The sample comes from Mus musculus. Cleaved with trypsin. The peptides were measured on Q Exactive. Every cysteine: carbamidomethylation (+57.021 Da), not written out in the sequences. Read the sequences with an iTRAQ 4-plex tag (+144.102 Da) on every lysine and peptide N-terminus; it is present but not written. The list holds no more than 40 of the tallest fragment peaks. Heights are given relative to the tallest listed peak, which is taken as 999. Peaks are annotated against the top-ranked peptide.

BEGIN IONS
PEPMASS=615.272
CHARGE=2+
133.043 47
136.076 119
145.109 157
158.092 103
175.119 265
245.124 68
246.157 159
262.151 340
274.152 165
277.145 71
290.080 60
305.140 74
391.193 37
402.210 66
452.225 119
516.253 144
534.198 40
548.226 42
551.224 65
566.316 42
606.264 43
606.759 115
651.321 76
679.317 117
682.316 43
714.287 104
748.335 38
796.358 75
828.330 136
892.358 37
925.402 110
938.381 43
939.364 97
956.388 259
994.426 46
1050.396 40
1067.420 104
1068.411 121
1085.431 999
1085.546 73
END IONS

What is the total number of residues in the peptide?
A total of 9 residues.

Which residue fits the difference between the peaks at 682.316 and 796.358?
The separation is 114.042, consistent with asparagine (N) at residue mass 114.043.

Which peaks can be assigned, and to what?
175.119: y1, 452.225: y4, 682.316: y6, 796.358: y7, 925.402: y8, 305.140: b1, 548.226: b3, 892.358: b7, 158.092: y1-NH3, 277.145: a1, 606.264: prec-H2O++, 606.759: prec-NH3++, 133.043: imm. C(cam), 136.076: imm. Y, 145.109: whole tag

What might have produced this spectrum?
CENTEGGYR
Match probability: 0.95
Other possibilities: nothing close
Probably co-isolated: EQNYCESR (2+), giving 262.151: y2, 391.193: y3, 402.210: b2, 516.253: b3, 551.224: y4, 679.317: b4, 714.287: y5, 828.330: y6, 956.388: y7